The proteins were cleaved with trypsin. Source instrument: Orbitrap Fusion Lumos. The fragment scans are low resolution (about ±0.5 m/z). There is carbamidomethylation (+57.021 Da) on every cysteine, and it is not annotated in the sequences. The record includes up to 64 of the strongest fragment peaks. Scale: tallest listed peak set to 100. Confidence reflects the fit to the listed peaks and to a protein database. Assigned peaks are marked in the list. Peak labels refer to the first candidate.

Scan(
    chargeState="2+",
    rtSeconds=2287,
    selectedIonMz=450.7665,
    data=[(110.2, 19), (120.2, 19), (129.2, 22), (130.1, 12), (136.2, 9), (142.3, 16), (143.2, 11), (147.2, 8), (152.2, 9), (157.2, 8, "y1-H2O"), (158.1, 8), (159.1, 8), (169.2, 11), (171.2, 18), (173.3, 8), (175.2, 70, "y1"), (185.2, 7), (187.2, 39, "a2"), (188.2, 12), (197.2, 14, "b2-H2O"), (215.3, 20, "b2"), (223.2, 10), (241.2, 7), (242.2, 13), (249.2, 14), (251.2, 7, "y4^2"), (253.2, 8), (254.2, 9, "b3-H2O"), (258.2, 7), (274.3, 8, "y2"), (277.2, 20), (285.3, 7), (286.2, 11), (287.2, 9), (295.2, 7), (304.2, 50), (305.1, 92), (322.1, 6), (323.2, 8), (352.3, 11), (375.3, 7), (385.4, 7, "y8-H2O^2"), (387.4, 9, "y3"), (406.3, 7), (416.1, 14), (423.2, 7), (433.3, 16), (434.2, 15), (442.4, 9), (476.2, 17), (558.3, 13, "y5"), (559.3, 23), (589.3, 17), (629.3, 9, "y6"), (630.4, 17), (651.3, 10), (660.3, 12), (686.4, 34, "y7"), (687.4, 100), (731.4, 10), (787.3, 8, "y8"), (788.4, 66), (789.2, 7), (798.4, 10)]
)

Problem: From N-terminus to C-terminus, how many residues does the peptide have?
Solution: 9 residues in total.

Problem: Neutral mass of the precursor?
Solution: 899.518 Da [(m/z − 1.00728) × 2].

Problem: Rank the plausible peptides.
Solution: LTGAGNIVR
Confidence in the match: 0.99

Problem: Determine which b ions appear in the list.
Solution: b2.